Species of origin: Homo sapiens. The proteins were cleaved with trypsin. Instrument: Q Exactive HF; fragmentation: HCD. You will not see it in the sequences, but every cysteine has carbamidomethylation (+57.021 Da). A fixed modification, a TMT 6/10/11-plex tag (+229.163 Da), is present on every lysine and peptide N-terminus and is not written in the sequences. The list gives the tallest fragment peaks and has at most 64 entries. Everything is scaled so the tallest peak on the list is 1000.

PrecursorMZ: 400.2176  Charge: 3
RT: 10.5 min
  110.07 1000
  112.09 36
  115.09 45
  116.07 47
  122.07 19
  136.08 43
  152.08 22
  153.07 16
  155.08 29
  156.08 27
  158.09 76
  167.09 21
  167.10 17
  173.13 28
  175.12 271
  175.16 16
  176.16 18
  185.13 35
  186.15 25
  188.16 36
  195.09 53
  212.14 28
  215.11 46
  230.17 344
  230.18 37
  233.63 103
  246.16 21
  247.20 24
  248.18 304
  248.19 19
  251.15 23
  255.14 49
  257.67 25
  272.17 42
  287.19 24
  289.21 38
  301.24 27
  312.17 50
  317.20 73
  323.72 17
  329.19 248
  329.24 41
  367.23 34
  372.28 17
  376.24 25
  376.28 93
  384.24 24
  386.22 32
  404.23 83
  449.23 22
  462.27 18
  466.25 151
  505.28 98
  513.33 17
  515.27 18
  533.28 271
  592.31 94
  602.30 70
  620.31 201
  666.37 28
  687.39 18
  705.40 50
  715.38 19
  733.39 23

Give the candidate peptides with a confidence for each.
SSESLHGPR
Confidence: 99%

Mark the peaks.
H immonium: 110.07
whole tag: 230.17
b3: 533.28
y1: 175.12
y3: 329.19
b4: 620.31
y4: 466.25
y4++: 233.63
a3: 505.28
a4: 592.31
b2: 404.23
y1-NH3: 158.09
b1: 317.20
b4-H2O: 602.30
int HG: 195.09
a5: 705.40
y3-NH3: 312.17
y2-NH3: 255.14
y2: 272.17
a1: 289.21
R-NH3 immonium: 112.09
b2-H2O: 386.22
int GP: 155.08
y6: 666.37
a2: 376.24
b5: 733.39
int LH: 251.15
y4-NH3: 449.23
int HG-CO: 167.09
b5-H2O: 715.38
b3-H2O: 515.27

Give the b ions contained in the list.
b1, b2, b3, b4 and b5.

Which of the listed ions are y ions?
y1, y2, y3, y4 and y6.

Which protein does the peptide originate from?
Lys-63-specific deubiquitinase BRCC36 (BRCC3, P46736), residues 181 to 189.